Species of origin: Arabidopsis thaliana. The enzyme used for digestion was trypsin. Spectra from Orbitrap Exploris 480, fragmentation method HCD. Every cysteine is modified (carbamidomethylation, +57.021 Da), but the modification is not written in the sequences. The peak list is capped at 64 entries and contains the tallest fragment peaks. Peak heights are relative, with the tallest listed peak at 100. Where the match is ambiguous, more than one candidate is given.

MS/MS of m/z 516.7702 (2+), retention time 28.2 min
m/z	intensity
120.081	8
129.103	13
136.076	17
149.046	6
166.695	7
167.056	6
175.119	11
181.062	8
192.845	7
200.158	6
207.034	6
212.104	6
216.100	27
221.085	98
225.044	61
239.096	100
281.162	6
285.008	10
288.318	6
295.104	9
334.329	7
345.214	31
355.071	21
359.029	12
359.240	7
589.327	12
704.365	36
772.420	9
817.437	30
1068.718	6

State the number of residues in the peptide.
9 residues.

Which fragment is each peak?
y1 at 175.119; b2 at 216.100; y3 at 359.240; y5 at 589.327; y6 at 704.365; y7 at 817.437

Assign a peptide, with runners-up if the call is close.
SQIDTEIAR, 0.99

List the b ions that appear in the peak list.
b2.

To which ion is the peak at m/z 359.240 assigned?
Ion: y3. m/z: 359.240. Corresponds to the last 3 residues (IAR), charge 1+.